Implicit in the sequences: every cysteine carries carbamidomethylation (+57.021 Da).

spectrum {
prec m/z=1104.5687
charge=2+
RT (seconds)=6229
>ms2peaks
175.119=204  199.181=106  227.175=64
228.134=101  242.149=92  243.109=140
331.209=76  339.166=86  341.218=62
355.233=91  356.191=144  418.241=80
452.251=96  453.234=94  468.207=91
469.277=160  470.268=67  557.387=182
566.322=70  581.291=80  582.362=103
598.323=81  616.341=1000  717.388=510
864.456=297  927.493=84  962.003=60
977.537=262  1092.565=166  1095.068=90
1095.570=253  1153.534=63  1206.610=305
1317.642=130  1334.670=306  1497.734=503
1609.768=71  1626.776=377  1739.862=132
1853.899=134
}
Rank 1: ILQNLEYQNDLFTPTSGVR [near certain, 99%]
Molecular formula: C98H154N26O32
Precursor mass error: +0.3 ppm
Explained intensity: 83%
Bonds covered: 15 of 18
Organism: Nematostella vectensis
Measured neutral mass: 2207.123 Da
Residues the ladder does not order: P14-T15, G17-V18
Peak identities: 616.341 -> y6; 717.388 -> y7; 1497.734 -> y13; 1626.776 -> y14; 1334.670 -> y12; 1206.610 -> y11; 864.456 -> y8; 977.537 -> y9; 1095.570 -> precursor-H2O 2+; 175.119 -> y1; 1092.565 -> y10; 469.277 -> b4; 356.191 -> internal LQN; 243.109 -> internal QN; 1853.899 -> y16; 1739.862 -> y15; 1317.642 -> y12-NH3; 199.181 -> a2; 582.362 -> b5; 228.134 -> internal NL; 452.251 -> b4-NH3; 242.149 -> internal LQ; 355.233 -> b3; 418.241 -> y4; 331.209 -> y3; 227.175 -> b2

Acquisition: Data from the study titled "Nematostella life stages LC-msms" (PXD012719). The biological source of the sample is Nematostella vectensis. Enzyme used for proteolysis: trypsin. The fragmentation method was HCD, and the measurements were made on Q Exactive.